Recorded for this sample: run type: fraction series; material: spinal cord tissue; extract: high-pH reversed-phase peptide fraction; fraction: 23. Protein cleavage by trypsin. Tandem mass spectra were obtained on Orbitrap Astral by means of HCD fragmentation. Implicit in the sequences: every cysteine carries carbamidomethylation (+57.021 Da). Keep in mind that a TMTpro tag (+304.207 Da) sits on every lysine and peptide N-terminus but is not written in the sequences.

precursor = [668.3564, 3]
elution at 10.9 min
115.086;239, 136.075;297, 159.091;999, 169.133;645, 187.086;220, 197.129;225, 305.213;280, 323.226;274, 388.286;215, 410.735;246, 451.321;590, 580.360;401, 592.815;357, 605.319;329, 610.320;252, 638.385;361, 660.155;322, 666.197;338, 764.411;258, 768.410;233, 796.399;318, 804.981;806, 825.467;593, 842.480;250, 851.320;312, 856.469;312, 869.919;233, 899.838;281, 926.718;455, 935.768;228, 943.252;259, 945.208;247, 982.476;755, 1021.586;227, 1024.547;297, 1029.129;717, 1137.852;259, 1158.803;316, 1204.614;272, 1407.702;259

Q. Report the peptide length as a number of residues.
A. The peptide is 12 residues long.

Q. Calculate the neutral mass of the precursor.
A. 2002.047 Da, calculated as (m/z − 1.00728) × 3.

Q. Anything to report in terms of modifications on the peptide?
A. No, none.

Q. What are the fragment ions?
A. 451.321 y1 +K, 580.360 y2 +E, 825.467 y5 +SSA, 1021.586 y7 +PV, 610.320 b3 +SMS, 796.399 b4 +W, 982.476 b5 +W, 768.410 a4, 159.091 immonium W, 305.213 cleaved tag

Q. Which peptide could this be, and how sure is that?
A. SMSWWPVSSAEK - 99%